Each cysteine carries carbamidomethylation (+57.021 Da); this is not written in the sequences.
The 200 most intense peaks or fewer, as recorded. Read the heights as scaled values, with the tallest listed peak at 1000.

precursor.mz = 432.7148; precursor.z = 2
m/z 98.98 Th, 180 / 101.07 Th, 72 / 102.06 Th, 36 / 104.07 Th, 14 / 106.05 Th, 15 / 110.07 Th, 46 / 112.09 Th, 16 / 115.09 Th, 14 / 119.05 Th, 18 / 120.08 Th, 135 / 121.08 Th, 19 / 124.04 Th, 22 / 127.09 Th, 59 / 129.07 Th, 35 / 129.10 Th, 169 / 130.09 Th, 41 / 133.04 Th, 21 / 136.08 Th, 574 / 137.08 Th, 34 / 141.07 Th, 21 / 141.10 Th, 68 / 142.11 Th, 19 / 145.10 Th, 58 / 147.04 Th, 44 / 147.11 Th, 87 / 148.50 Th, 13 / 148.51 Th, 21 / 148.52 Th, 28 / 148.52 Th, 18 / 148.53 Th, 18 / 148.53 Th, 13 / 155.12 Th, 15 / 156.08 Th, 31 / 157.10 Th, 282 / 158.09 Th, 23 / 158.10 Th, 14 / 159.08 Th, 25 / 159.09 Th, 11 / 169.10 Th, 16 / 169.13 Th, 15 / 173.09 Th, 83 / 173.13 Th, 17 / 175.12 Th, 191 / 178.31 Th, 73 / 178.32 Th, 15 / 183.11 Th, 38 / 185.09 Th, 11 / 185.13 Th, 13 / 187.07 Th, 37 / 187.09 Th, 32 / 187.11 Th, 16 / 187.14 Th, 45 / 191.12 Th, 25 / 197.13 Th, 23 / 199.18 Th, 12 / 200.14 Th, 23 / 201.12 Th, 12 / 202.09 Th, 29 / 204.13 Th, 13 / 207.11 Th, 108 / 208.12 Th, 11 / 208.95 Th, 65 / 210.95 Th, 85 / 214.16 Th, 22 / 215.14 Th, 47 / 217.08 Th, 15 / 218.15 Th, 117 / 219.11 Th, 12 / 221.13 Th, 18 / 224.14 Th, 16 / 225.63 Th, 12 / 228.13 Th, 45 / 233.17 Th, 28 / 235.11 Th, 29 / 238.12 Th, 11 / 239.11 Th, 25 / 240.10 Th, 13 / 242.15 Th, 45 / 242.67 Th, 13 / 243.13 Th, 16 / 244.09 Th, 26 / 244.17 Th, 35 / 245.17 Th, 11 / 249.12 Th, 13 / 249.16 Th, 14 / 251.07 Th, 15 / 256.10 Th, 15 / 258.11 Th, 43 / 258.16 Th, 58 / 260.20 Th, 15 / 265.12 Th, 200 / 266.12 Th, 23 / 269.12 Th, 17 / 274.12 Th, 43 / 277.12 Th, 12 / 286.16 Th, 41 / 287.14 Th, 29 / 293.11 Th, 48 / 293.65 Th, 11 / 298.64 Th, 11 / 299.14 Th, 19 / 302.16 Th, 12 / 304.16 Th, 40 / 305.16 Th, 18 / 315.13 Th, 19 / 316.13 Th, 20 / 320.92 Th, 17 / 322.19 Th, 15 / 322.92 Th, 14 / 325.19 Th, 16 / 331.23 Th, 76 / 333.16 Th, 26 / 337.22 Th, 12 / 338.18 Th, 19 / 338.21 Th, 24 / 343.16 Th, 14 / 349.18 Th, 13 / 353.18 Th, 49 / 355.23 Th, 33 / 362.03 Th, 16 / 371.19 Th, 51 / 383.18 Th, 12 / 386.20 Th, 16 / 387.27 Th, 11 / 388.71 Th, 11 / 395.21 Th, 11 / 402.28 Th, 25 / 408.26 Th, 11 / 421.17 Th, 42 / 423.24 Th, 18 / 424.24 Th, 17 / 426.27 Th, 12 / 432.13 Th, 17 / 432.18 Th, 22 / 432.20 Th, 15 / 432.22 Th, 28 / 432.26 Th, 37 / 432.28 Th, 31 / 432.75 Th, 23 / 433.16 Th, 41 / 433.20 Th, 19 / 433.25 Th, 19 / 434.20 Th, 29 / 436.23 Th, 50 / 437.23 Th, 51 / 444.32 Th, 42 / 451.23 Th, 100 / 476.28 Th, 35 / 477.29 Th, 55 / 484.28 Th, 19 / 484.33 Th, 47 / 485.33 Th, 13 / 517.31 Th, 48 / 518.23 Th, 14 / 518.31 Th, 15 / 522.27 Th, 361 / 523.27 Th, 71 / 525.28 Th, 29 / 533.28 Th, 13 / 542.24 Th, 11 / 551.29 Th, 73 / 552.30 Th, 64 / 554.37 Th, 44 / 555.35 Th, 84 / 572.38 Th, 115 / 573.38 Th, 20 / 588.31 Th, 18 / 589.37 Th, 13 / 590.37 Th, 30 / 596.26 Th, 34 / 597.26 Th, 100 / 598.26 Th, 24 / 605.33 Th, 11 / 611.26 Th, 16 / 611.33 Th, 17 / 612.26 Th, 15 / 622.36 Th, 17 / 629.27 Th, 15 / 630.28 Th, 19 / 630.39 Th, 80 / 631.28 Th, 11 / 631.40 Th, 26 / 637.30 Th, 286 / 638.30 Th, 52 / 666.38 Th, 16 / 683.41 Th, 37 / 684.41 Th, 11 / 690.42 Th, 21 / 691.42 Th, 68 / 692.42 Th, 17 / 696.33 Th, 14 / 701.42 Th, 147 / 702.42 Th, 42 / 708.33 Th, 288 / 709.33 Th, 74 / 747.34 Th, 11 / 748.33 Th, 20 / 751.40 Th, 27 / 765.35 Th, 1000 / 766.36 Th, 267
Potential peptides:
1. VGADAFER, probability 0.99
Chemical formula: C37H57N11O13
Measured neutral mass: 863.415 Da
Specificity: one end was not made by the enzyme
Order not fixed by the main ion series: none
Annotation:
102.06  imm E
112.09  imm R-NH3
120.08  imm F
121.08  imm F isotope
129.10  a2
157.10  b2
158.09  y1-NH3
158.10  b2 isotope
175.12  y1
200.14  a3
228.13  b3
244.09  GAD internal
258.11  ADA internal
287.14  y2-NH3
304.16  y2
315.13  GADA internal
343.16  b4
383.18  y7^2+
451.23  y3
522.27  y4
523.27  y4 isotope
637.30  y5
638.30  y5 isotope
708.33  y6
709.33  y6 isotope
747.34  y7-H2O
748.33  y7-NH3
765.35  y7
766.36  y7 isotope

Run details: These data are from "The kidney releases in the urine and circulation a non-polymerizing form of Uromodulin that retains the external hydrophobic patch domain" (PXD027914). The sample was obtained from Homo sapiens. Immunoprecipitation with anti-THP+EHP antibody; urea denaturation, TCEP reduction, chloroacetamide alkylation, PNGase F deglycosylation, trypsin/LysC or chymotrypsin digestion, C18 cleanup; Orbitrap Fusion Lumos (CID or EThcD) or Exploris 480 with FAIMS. Recorded for this sample: method: Orbitrap Fusion Lumos, trypsin digest, EThcD. The digest was prepared with trypsin. Tandem mass spectra were obtained by HCD.